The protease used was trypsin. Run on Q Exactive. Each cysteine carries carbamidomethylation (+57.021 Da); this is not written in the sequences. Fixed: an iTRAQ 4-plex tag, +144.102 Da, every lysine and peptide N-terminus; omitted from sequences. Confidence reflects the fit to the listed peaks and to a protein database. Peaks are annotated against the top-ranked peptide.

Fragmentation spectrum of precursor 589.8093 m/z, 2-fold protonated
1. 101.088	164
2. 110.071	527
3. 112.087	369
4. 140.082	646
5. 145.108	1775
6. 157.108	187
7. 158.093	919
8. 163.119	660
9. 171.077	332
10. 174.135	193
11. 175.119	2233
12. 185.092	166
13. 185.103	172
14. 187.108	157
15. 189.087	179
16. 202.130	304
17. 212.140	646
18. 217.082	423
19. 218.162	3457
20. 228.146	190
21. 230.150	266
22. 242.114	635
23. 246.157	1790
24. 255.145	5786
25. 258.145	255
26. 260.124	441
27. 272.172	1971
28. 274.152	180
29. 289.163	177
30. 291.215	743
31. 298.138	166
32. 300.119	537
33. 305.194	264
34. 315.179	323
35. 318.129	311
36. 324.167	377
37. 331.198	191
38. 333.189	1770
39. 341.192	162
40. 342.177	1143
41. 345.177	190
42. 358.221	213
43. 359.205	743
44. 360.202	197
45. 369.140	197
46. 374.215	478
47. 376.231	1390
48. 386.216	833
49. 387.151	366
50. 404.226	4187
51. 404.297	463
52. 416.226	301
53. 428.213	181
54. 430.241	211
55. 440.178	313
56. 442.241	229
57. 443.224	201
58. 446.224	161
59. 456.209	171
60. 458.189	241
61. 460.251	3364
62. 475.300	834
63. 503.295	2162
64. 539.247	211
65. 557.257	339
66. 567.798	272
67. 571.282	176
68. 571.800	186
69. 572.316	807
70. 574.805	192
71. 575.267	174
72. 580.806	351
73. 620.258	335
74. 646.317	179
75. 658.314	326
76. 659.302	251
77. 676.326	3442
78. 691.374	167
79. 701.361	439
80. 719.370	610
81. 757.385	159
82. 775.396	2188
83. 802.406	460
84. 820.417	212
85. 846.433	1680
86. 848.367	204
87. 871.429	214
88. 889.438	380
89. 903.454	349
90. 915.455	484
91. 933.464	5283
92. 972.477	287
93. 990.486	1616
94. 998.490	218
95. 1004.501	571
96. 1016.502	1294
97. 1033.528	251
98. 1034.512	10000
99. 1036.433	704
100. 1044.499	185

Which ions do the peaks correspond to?
imm. R-NH3 at 112.087; cleaved tag at 145.108; y1-H2O at 157.108; y1-NH3 at 158.093; internal TS-H2O at 171.077; y1 at 175.119; internal SP at 185.092; internal VS at 187.108; internal TS at 189.087; internal SE at 217.082; a1 at 218.162; b1 at 246.157; y2-NH3 at 255.145; internal SAV at 258.145; y2 at 272.172; internal SET-H2O at 300.119; a2 at 305.194; b2-H2O at 315.179; internal SET at 318.129; b2 at 333.189; y3-H2O at 341.192; y3-NH3 at 342.177; internal SAVS at 345.177; y3 at 359.205; a3 at 376.231; b3-H2O at 386.216; b3 at 404.226; y4-H2O at 442.241; y4-NH3 at 443.224; y4 at 460.251; a4 at 475.300; b4 at 503.295; y5-H2O at 571.282; b5-H2O at 572.316; precursor-H2O++ at 580.806; y6-H2O at 658.314; y6-NH3 at 659.302; y6 at 676.326; a6 at 691.374; b6-H2O at 701.361; b6 at 719.370; y7-H2O at 757.385; y7 at 775.396; b7-H2O at 802.406; b7 at 820.417; y8 at 846.433; b8-H2O at 889.438; y9-H2O at 915.455; y9 at 933.464; b9 at 1004.501

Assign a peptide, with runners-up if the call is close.
TSAVSETSPR 99%

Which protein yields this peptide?
Sperm acrosome-associated protein 7 (Spaca7, Q9D2S4), residues 63 to 72.

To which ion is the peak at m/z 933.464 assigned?
The peak at m/z 933.464 is assigned to y9, which represents the last 9 residues (SAVSETSPR), charge 1+.

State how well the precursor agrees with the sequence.
The m/z calculates to 589.8103, so the error is -1.7 ppm.